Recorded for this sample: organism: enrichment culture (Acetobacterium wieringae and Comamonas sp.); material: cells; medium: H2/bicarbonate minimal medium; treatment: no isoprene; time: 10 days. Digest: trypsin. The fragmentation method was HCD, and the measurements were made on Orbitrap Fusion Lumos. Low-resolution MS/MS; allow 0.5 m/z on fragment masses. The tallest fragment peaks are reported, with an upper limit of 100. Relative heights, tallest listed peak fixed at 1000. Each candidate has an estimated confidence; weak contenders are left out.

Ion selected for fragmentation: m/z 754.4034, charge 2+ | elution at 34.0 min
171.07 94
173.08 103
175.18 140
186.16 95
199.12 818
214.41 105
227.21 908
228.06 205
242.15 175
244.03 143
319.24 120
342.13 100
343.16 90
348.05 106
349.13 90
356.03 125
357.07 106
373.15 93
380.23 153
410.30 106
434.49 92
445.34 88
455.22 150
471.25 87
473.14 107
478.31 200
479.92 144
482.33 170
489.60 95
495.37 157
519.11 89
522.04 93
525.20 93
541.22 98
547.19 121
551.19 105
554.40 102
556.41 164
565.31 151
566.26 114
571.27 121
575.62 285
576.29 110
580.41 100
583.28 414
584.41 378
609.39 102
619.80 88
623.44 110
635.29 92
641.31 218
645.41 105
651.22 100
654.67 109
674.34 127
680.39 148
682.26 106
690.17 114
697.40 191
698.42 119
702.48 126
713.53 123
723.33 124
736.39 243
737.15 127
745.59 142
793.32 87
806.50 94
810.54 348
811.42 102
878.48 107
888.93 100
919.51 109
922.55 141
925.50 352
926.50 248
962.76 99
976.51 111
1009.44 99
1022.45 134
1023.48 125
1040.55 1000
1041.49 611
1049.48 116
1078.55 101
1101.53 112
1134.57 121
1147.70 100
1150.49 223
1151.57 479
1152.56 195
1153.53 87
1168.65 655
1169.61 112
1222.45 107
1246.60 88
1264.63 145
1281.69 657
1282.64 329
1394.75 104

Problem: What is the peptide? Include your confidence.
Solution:
1. ILLQDDLNTYTAK 0.99

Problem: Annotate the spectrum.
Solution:
319.24	y3
482.33	y4
583.28	y5
697.40	y6
810.54	y7
925.50	y8
1040.55	y9
1168.65	y10
1281.69	y11
1394.75	y12
227.21	b2
1151.57	y10-NH3
1264.63	y11-NH3
199.12	a2
565.31	y5-H2O or b5-H2O
680.39	b6-H2O or y6-NH3
745.59	precursor-H2O 2+
926.50	y8 iso1
1041.49	y9 iso1
1152.56	y10-NH3 iso1
1169.61	y10 iso1
1282.64	y11 iso1

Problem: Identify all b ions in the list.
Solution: b2.